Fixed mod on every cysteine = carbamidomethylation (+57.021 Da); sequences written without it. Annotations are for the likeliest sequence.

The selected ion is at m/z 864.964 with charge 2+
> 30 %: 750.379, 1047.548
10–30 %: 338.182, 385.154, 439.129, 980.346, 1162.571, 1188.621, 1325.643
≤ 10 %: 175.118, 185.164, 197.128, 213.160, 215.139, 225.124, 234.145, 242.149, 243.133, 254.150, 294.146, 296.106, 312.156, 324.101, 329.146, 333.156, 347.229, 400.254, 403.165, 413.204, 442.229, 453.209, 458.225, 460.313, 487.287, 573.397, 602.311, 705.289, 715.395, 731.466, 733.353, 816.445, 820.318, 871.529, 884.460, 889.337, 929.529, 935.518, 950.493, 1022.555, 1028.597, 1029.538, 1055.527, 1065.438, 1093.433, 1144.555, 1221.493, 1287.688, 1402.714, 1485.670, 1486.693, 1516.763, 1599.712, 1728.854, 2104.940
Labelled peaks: a_2 at 185.164 | b_2 at 213.160 | internal-PGV at 254.150 | internal-VND at 329.146 | y_4 at 400.254 | internal-LDSP at 413.204 | b_4 at 442.229 | y_5 at 487.287 | y_6 at 602.311 | y_7 at 715.395 | y_14-NH3^2 at 750.379 | y_8 at 816.445 | y_9 at 929.529 | y_10 at 1028.597 | y_11 at 1188.621 | y_12 at 1287.688 | y_13 at 1402.714 | y_14 at 1516.763
Peptide matches:
1. IVNDVCVITLDSPGVK 99%
Share of listed intensity explained: 23%
Order not fixed by the main ion series: I1-V2, P13-K16
Apparently also in the isolation window: KEAESCDCLQGFQLTHSLGGGTGSGM(+15.99)GTLLISK (4+, m/z 864.66): y_2 at 234.145 | y_3 at 347.229 | b_4 at 458.225 | y_4 at 460.313 | y_5 at 573.397 | b_6 at 705.289 | y_7 at 731.466 | y_9 at 935.518 | b_8 at 980.346 | y_10 at 1022.555 | b_9 at 1093.433 | b_18 at 2104.940

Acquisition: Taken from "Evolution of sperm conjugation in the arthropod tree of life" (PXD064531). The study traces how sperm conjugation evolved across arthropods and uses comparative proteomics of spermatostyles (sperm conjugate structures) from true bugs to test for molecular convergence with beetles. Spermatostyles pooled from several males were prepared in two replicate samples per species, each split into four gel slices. The sample: organism: Cuerna striata; material: spermatostyles (pooled from several males); extract: SDS-PAGE gel slice, in-gel tryptic digest; fraction: gel slice 2. Digestion of the proteins employed trypsin. Source instrument: Orbitrap Fusion Lumos.